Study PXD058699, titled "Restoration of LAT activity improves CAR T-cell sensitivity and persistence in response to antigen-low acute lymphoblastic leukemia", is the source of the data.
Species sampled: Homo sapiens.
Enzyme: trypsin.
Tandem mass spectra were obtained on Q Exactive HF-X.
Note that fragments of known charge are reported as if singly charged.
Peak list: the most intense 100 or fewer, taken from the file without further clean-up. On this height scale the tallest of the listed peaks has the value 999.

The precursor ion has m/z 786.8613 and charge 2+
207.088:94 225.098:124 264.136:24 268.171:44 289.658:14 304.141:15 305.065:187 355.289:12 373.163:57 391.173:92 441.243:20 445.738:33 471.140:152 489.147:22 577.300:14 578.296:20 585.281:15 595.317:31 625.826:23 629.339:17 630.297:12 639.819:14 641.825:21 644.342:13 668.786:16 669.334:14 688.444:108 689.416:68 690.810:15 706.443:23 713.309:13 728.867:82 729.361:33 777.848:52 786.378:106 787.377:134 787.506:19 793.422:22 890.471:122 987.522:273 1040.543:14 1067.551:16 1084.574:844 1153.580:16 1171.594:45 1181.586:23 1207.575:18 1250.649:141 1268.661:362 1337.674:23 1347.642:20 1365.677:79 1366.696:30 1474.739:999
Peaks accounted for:
ion	m/z
y2	268.17
y5	595.32
y7	793.42
y8	890.47
y8^2+	445.74
y9	987.52
y10	1084.57
y12	1268.66
b2	305.07
b4	489.15
y5-18	577.30
y10-17	1067.55
y12-18	1250.65
y12-18^2+	625.83
y13-98	1337.67
b2-98	207.09
b3-98	304.14
b4-98	391.17
b4-18	471.14
b6-98	585.28
b12-98	1207.58
Proposed sequence: HS(ph)PSPPPPTPTESR(+6) (85%); HSPS(ph)PPPPTPTESR(+6) (15%)
The site of the modification is ambiguous.
Precursor error: +0.2 ppm; Cleavages seen: 7 of 13; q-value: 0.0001; From protein: SWI/SNF complex subunit SMARCC1 (SMARCC1, Q92922); Organism: Homo sapiens; Neutral mass: 1571.708 Da; Order not fixed by the main ion series: H1-S2, P3-S4, P8-T9, P10-E12, S13-R14